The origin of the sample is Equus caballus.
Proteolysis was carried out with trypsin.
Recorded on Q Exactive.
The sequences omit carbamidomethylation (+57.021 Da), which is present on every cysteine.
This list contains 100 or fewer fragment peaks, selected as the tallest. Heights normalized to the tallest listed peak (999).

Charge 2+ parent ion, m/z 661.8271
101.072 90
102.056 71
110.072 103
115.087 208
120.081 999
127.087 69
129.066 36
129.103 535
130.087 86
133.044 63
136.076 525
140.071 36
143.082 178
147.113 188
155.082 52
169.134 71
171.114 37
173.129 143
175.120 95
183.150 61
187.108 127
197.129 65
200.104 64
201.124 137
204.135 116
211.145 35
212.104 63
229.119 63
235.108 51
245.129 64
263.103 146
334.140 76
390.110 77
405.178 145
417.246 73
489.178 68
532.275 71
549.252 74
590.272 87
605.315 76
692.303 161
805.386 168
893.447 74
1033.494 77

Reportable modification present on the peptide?
Modifications to report: none.

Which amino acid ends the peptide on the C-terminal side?
Residue: lysine (K).

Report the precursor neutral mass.
1321.640 Da, i.e. (m/z − 1.00728) × 2.

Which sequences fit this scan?
AAFDIICDNVGK
Estimated probability: 99%

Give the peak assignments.
147.113: y1; 204.135: y2; 417.246: y4; 532.275: y5; 692.303: y6; 805.386: y7; 1033.494: y9; 143.082: b2; 405.178: b4; 129.103: y1-H2O; 130.087: y1-NH3; 187.108: y2-NH3; 115.087: a2; 201.124: internal DI-CO; 229.119: internal DI; 235.108: internal FD-CO; 263.103: internal FD; 334.140: internal AFD; 390.110: internal CDN; 489.178: internal CDNV; 120.081: imm. F; 133.044: imm. C(cam)

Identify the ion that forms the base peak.
Peak m/z 120.081 -> imm. F: the immonium ion of phenylalanine.

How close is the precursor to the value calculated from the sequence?
Computed m/z 661.8241, giving +4.5 ppm error.

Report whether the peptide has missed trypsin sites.
Missed sites: 0.